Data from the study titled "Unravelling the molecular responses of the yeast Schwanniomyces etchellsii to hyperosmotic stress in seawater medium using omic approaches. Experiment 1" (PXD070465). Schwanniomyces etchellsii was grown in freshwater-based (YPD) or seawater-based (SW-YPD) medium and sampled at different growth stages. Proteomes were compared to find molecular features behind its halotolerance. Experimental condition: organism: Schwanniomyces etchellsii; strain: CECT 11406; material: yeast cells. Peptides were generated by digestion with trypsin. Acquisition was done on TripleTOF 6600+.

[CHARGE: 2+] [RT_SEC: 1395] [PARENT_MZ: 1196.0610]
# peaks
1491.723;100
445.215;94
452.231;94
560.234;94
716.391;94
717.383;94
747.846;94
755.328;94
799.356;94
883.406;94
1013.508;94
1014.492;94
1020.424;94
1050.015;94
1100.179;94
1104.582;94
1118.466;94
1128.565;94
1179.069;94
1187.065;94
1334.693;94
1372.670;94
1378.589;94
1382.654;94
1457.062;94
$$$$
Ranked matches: {"LNGGEPANFLDC(cam)GGTATPETIEK": "60%"}
Neutral mass: 2390.107 Da
Interpreted peaks: 1491.723 -> y14; 716.391 -> y6; 883.406 -> b9-NH3; 1013.508 -> b10; 1187.065 -> parent-H2O²⁺; 1378.589 -> y13